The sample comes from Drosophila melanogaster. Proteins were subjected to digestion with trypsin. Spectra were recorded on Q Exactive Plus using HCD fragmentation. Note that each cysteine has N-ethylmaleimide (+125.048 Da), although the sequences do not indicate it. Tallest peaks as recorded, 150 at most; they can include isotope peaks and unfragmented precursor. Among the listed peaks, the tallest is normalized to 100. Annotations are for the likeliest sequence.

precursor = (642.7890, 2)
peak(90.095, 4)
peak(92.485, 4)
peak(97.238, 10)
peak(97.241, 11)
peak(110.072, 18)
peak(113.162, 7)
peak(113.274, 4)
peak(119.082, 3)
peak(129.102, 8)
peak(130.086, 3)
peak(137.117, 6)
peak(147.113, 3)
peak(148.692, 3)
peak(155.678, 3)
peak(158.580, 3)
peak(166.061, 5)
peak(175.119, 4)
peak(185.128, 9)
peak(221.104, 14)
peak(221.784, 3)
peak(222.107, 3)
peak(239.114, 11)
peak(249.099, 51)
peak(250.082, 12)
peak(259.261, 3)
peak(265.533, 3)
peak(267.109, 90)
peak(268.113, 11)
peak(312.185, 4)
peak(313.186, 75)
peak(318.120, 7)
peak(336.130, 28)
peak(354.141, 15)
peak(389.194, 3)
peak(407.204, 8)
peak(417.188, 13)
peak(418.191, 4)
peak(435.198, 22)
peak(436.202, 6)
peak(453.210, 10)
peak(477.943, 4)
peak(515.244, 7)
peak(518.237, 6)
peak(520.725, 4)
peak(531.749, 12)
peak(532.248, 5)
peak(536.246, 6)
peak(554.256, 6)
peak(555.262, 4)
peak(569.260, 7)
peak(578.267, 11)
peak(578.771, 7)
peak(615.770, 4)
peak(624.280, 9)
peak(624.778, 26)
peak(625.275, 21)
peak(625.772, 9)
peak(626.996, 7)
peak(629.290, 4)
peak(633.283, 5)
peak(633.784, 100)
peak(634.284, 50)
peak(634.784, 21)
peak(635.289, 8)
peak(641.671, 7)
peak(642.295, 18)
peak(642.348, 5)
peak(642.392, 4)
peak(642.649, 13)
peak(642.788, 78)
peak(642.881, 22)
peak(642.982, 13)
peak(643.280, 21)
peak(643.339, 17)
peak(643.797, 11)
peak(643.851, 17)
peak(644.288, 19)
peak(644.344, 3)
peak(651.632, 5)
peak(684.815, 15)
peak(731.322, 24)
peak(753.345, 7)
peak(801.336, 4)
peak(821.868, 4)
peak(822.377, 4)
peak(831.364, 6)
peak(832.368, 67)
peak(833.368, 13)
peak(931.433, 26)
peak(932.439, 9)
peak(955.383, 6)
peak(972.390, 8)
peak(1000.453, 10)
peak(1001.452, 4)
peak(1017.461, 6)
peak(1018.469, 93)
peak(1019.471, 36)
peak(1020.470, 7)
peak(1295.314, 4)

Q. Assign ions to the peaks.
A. imm(H) 110.072; y(1) 185.128; a(2) 239.114; b(2)-H2O 249.099; b(2) 267.109; b(2) isotope 268.113; y(2) 313.186; b(3)-H2O 336.130; b(3) 354.141; b(4)-H2O 435.198; b(4)-H2O isotope 436.202; b(4) 453.210; y(4) 515.244; b(5)-H2O 536.246; b(5) 554.256; b(5) isotope 555.262; y(10)-H2O²⁺ 569.260; y(10)²⁺ 578.267; y(10)²⁺ isotope 578.771; parent-H2O²⁺ 633.784; parent-H2O²⁺ isotope 634.284; parent-H2O²⁺ 2nd isotope 634.784; parent-H2O²⁺ 3rd isotope 635.289; parent²⁺ 642.788; y(6) 731.322; y(7) 832.368; y(7) isotope 833.368; y(8) 931.433; y(8) isotope 932.439; b(9) 972.390; y(9)-H2O 1000.453; y(9)-H2O isotope 1001.452; y(9) 1018.469; y(9) isotope 1019.471; y(9) 2nd isotope 1020.470

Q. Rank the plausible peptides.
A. {"EHSVTSESDQR[Label:13C(6)15N(4)]": "secure"}

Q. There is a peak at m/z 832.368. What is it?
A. Identity of m/z 832.368: y(7) - the last 7 residues (TSESDQR), charge 1+.

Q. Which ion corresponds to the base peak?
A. The peak at m/z 633.784 is the ion parent-H2O²⁺, which here means the whole peptide after loss of water.

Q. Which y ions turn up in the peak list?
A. y1, y2, y4, y6, y7, y8, y9 and y10.